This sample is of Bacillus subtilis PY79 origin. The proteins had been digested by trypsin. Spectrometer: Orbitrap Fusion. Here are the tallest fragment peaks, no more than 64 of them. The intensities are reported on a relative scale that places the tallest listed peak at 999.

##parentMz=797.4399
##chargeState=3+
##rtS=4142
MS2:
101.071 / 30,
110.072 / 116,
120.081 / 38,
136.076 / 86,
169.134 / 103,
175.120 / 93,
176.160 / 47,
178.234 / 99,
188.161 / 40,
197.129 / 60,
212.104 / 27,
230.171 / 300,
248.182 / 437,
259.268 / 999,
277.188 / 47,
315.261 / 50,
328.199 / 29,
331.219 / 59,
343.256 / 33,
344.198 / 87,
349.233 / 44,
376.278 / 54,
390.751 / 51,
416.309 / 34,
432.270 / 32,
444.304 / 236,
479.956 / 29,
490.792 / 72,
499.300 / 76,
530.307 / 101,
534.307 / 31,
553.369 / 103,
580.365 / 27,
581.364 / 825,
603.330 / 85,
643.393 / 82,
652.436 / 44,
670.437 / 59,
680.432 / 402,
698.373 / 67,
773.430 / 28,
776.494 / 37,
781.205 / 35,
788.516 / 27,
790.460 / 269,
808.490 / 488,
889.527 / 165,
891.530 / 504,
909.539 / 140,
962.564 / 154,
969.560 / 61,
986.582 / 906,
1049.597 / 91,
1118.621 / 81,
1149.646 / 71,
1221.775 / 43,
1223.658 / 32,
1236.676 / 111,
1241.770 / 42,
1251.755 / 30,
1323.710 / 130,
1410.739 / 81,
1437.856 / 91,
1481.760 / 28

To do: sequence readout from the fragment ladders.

Since the precursor at m/z 797.4399 has charge 3+, its neutral mass is 2389.298 Da.

y fragments, read from the C-terminus, starting with one water and one proton (19.018):
y1 175.120: +156.102 = R
y ion 530.307: +355.187 = a gap (residues unknown)
y ion 643.393: +113.086 = L/I
y ion 790.460: +147.067 = F
y ion 889.527: +99.067 = V
y ion 986.582: +97.055 = P
y ion 1149.646: +163.064 = Y
y ion 1236.676: +87.030 = S
y ion 1323.710: +87.034 = S
y ion 1410.739: +87.029 = S
End of the y ladder to MH+: 979.57 = a gap (residues unknown)

Beginning at a proton (1.007), read the b ions from the N-terminus:
b1 331.219: +330.212 = T with the terminal +229.16
b2 444.304: +113.085 = L/I
b3 581.364: +137.060 = H
b4 680.432: +99.068 = V
b5 808.490: +128.058 = Q
b6 909.539: +101.049 = T

The complement of y 1410.739 lies 71.03 from b 909.539: A

Reading, N- to C-terminus: (tmt)-TLHVQTASSSYPVFL{355.187}R (unresolved stretches are given as masses). L = Leu or Ile.

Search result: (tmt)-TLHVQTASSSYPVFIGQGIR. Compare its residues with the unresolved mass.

355.187: GQGI, 355.186 by calculation
Total: 2389.296 Da calculated, 2389.298 Da from the precursor.

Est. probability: 99%
Peaks accounted for:
immonium Q	101.071
immonium H	110.072
immonium F	120.081
immonium Y	136.076
int PV-CO	169.134
y(1)+	175.120
int PV	197.129
whole tag	230.171
y(3)-NH3+	328.199
b(1)+	331.219
int PVF	344.198
a(2)+	416.309
b(2)+	444.304
b(7)++	490.792
y(5)+	530.307
b(8)++	534.307
a(3)+	553.369
b(3)+	581.364
y(6)+	643.393
a(4)+	652.436
b(4)+	680.432
y(7)-NH3+	773.430
y(7)+	790.460
b(5)+	808.490
y(8)+	889.527
b(6)-H2O+	891.530
b(6)+	909.539
b(7)-H2O+	962.564
y(9)-NH3+	969.560
y(9)+	986.582
b(8)-H2O+	1049.597
y(10)+	1149.646
b(10)-H2O+	1223.658
y(11)+	1236.676
y(12)+	1323.710
y(13)+	1410.739